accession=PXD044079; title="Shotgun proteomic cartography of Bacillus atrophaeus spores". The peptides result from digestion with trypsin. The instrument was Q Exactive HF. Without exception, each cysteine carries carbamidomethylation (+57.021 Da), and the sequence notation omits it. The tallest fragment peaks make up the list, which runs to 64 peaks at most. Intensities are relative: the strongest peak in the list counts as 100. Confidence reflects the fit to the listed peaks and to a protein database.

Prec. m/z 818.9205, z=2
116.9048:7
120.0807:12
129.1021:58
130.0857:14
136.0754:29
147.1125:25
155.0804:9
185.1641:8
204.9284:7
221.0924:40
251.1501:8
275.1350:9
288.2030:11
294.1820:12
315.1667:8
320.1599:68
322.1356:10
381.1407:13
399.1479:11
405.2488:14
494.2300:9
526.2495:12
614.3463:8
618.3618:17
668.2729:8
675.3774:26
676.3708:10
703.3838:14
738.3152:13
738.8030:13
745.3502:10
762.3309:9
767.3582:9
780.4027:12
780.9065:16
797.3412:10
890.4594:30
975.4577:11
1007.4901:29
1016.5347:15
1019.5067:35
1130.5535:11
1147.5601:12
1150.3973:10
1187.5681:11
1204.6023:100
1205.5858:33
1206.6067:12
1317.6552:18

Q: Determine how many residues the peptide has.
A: The peptide is 16 residues long.

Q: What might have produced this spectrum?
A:
* YGVIGQETNGPGGLFK - almost certain

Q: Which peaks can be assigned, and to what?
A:
120.0807	imm. F
129.1021	y1-H2O
130.0857	y1-NH3
136.0754	imm. Y
147.1125	y1
155.0804	GP internal
221.0924	b2
294.1820	y2
320.1599	b3
618.3618	y6
675.3774	y7
890.4594	y9
1019.5067	y10
1130.5535	y11-NH3
1147.5601	y11
1187.5681	y12-NH3
1204.6023	y12
1317.6552	y13

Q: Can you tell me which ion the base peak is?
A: mz=1204.6023; ion=y12; description=the last 12 residues (GQETNGPGGLFK), charge 1+

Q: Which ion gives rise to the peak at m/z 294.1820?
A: For m/z 294.1820, the assignment is y2: the last 2 residues (FK), charge 1+.